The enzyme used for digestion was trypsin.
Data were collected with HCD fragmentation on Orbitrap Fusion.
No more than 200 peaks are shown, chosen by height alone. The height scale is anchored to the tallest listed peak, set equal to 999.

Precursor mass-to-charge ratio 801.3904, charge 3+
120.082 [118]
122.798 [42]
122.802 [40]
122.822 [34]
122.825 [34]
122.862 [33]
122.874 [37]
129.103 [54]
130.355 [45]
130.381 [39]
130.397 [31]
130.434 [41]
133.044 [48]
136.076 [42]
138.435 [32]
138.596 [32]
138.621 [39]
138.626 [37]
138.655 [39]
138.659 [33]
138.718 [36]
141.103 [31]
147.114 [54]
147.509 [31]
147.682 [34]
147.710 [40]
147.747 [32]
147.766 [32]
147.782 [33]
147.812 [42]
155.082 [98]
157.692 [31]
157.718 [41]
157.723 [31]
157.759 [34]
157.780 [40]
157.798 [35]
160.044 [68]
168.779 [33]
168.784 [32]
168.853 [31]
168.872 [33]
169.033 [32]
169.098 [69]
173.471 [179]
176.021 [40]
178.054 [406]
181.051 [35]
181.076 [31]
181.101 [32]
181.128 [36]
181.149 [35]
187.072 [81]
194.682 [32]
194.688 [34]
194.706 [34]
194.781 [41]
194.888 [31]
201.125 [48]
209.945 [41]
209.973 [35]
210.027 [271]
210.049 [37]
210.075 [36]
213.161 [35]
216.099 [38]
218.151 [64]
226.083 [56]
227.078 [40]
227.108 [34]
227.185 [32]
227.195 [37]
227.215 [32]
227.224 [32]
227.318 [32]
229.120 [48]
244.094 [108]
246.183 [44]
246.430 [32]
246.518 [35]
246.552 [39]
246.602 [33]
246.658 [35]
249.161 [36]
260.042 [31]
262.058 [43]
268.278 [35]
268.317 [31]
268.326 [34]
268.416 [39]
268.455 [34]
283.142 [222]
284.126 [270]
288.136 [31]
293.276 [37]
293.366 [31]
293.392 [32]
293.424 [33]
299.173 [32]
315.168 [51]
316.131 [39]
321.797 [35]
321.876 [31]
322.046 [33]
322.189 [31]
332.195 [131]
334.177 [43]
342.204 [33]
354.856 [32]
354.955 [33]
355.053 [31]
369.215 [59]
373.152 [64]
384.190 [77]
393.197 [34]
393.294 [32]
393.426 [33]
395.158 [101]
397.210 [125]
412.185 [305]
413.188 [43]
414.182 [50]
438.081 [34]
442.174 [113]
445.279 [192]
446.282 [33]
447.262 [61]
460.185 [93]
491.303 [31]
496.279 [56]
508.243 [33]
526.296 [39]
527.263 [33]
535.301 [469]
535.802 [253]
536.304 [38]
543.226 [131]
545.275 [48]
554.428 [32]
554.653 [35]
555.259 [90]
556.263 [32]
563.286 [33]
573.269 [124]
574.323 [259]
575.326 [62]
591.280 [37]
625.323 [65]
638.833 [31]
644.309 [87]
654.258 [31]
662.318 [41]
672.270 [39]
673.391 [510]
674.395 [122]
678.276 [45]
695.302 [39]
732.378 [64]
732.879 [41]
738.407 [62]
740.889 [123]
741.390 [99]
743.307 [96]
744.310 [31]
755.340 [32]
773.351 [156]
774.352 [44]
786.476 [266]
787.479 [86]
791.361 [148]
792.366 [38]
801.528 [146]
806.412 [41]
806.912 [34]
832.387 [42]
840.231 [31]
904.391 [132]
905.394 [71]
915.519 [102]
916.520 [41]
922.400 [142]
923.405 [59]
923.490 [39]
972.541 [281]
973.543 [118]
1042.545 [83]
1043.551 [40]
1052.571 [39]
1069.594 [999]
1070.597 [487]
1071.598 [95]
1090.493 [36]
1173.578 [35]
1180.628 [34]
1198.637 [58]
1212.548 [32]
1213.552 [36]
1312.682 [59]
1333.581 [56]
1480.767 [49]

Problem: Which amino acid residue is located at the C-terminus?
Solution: K = lysine.

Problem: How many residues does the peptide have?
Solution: Residues: 23.

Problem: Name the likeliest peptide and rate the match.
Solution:
1) EGFGSIAEMPANEPGEIVELNAK (99%)

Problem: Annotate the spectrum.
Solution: 1069.59 y10, 673.39 y6, 1070.60 y10 isotope, 535.30 y10²⁺, 412.19 int(PANE), 972.54 y9, 284.13 int(EPG), 786.48 y7, 574.32 y5, 535.80 y10²⁺ isotope, 283.14 int(PAN), 445.28 y4, 773.35 b8-H2O, 791.36 b8, 922.40 b9, 904.39 b9-H2O, 332.20 y3, 397.21 int(PGEI), 573.27 b6-H2O, 740.89 y14²⁺, 674.40 y6 isotope, 120.08 F immonium, 973.54 y9 isotope, 244.09 int(NE), 915.52 y8, 741.39 y14²⁺ isotope, 155.08 int(PG), 1071.60 y10 2nd isotope, 460.19 b5-H2O, 644.31 b7-H2O, 787.48 y7 isotope, 187.07 b2, 905.39 b9-H2O isotope, 169.10 int(PA), 625.32 int(PGEIVE), 373.15 b4-H2O, 732.38 y14-NH3²⁺, 218.15 y2, 575.33 y5 isotope, 923.41 b9 isotope, 1312.68 y12, 1198.64 y11, 1333.58 b13, 226.08 int(NE-H2O), 496.28 int(PGEIV), 147.11 y1, 129.10 y1-H2O, 315.17 y3-NH3, 414.18 int(MPAN), 1480.77 y14, 229.12 int(VE), 201.13 y2-NH3, 774.35 b8-H2O isotope, 413.19 int(PANE) isotope, 732.88 y14-NH3²⁺ isotope, 662.32 b7, 916.52 y8 isotope, 806.41 y15²⁺, 1052.57 y10-NH3, 526.30 y10-H2O²⁺, 316.13 b3-H2O, 792.37 b8 isotope, 216.10 int(NE-CO), 536.30 y10²⁺ 2nd isotope, 591.28 b6, 1090.49 b11, 213.16 int(IV), 1180.63 y11-H2O, 806.91 y15²⁺ isotope, 342.20 int(EIV), 446.28 y4 isotope, 563.29 a6, 299.17 int(LNA), 141.10 int(PA-CO)

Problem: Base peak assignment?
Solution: Ion: y10. m/z: 1069.594. Corresponds to the last 10 residues (PGEIVELNAK), charge 1+.

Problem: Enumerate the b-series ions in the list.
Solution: b2, b6, b7, b8, b9, b11 and b13.